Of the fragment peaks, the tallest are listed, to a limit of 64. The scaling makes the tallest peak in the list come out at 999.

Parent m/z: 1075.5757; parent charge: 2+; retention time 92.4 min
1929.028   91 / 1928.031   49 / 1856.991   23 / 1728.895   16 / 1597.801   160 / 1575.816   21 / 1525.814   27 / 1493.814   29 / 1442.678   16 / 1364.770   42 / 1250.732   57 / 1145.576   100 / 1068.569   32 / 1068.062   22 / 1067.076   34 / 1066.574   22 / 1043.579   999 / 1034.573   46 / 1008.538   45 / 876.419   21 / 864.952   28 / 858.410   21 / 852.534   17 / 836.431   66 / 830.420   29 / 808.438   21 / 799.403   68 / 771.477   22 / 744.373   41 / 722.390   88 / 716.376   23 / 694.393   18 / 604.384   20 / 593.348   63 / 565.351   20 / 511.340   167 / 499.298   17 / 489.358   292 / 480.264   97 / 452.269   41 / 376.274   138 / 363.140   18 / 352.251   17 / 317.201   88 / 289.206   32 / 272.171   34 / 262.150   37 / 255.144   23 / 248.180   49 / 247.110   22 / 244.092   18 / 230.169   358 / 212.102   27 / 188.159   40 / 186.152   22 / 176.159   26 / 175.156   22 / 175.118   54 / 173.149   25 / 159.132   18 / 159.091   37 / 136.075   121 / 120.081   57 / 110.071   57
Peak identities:
Imm-F	120.081
Imm-Y	136.075
intact tag	230.169
a(1)	289.206
b(1)	317.201
y(1)	376.274
a(2)	452.269
b(2)	480.264
y(2)	489.358
a(3)	565.351
b(3)	593.348
a(4)	694.393
b(4)	722.390
a(5)	808.438
b(5)	836.431
y(5)	852.534
precursor-CH4SO++	1043.579
precursor-H2O++	1066.574
precursor-H2O++ M+1	1067.076
y(9)-CH4SO	1250.732
y(10)-CH4SO	1364.770
y(11)-CH4SO	1493.814
b(12)-CH4SO	1597.801
Candidate sequences:
1) (tmt)-SYLENPAFM(ox)LLDLK(tmt) with a sodium ion in place of a proton (+21.982 Da); the site is not settled | 0.90
Organism: Mus musculus

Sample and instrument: The material is from Mus musculus. Conditions of this sample: material: CD4+ T cell blasts; extract: streptavidin affinity purification; mixed: p110δ-AviTag vs control pull-down, unstimulated vs TCR-stimulated. The digesting enzyme was trypsin. Acquisition: HCD on Q Exactive Plus.